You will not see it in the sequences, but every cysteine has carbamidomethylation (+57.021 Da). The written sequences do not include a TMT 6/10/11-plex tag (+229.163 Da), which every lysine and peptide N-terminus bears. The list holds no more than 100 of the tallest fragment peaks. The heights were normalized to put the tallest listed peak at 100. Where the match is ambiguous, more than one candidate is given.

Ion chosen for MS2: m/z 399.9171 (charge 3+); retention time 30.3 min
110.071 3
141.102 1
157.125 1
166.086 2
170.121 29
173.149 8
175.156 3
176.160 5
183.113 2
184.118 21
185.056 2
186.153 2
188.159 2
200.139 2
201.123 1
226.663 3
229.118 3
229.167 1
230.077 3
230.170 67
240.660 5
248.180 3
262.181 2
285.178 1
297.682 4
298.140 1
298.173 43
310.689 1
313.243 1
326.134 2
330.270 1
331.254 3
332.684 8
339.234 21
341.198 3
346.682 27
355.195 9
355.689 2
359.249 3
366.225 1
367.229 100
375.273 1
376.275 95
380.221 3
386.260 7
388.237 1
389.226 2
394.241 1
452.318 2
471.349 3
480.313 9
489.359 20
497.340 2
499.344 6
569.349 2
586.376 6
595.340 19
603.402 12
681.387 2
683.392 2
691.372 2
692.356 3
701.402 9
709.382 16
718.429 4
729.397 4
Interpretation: HLN[+0.9840]GGIK
Probability: 0.95
Modified residues: deamidation on N3
Calculated mass: 1196.7283 Da
Precursor mass error: +1.0 ppm
Protein: Tetratricopeptide repeat domain 39D (Ttc39d, D4A7N7)
Residues: 222-228
Taxon: Rattus norvegicus
Observed mass: 1196.729 Da
Assigned peaks:
imm(H) 110.071
b1++ 184.118
internal LN[+0.9840]-CO 201.123
internal LN[+0.9840] 229.118
internal N[+0.9840]GG 230.077
cleaved tag 230.170
b2++ 240.660
b3++ 298.173
a1 339.234
b5-NH3++ 346.682
b5++ 355.195
y1-NH3 359.249
b1 367.229
y1 376.275
prec-NH3+++ 394.241
a2 452.318
y2-H2O 471.349
b2 480.313
y2 489.359
y4-NH3 586.376
b3 595.340
y4 603.402
a5 681.387
b5-H2O 691.372
b5-NH3 692.356
y5-NH3 701.402
b5 709.382
y5 718.429

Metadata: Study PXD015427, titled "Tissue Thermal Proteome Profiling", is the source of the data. The biological material was derived from Rattus norvegicus. For digestion, trypsin was used. Peptides were fragmented with HCD and the spectra were recorded on Q Exactive.